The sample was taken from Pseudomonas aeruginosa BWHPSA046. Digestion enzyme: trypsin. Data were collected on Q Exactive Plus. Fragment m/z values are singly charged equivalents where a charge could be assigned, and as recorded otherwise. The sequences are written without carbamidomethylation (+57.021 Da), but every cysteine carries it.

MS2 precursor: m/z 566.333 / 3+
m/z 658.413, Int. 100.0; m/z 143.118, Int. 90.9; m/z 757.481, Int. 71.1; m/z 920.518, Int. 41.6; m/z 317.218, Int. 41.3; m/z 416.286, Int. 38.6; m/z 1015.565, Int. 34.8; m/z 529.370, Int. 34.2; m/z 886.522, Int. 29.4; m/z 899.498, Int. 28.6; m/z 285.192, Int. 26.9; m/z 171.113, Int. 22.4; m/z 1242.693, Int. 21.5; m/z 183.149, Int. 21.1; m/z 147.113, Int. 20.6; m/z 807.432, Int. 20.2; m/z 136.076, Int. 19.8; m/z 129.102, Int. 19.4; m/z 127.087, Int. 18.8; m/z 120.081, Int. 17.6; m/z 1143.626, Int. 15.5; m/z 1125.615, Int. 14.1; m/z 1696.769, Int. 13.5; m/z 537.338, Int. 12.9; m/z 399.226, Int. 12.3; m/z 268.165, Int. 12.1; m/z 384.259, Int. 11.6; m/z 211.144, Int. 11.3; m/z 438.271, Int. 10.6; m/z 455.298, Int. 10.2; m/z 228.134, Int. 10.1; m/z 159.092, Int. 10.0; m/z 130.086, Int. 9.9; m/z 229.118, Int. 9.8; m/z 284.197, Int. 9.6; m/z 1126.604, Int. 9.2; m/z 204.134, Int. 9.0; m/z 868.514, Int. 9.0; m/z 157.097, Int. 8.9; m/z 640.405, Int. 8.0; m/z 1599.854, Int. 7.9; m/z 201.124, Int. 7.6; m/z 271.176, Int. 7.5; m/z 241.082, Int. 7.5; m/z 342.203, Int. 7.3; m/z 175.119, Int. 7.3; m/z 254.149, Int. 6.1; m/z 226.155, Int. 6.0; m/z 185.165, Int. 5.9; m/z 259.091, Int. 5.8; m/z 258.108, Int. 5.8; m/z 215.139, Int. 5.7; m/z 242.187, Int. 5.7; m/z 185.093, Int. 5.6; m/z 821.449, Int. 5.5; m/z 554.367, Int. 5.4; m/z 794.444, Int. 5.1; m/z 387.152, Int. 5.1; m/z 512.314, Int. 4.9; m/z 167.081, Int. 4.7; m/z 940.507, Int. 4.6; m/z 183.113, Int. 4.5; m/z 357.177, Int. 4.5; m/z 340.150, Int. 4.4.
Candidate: unidentified
Precursor neutral mass: 1695.977 Da